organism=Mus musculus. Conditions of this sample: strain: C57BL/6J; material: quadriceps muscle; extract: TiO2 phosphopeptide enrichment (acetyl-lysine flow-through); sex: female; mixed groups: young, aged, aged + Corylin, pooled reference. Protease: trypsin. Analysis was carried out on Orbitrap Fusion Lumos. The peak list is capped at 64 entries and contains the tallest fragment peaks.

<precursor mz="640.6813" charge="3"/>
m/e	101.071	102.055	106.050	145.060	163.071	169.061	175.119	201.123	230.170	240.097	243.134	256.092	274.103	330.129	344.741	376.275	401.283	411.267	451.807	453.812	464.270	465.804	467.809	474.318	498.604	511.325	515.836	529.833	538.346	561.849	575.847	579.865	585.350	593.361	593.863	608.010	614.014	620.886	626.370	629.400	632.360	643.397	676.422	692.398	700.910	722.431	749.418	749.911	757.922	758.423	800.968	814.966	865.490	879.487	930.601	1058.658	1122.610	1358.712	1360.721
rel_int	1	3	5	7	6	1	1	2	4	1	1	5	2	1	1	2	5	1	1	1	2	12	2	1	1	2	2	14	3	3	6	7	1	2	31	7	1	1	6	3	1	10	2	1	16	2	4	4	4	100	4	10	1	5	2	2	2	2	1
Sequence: (tmt)-TK(tmt)LEQQVDDLEGS (very high, 99%)
Calculated monoisotopic mass: 1919.0253 Da; Precursor error: -1.7 ppm; Explained intensity: 75%; Cleavages seen: 11 of 12; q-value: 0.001; Peptide ends: one end was not made by the enzyme; Residues whose order the peaks leave open: T1-K2
What each peak is:
y1: 106.050
y2: 163.071
b2(2+): 344.741
b3(2+): 401.283
b4: 930.601
b4(2+): 465.804
b5: 1058.658
b5(2+): 529.833
b6(2+): 593.863
b7(2+): 643.397
b8(2+): 700.910
b9(2+): 758.423
b10(2+): 814.966
b11(2+): 879.487
y2-18: 145.060
y3-18: 274.103
b6-17(2+): 585.350
b8-17(2+): 692.398
b9-18(2+): 749.418
b9-17(2+): 749.911
internal LE: 243.134
internal VDD: 330.129
imm(Q): 101.071
imm(E): 102.055
cleaved tag: 230.170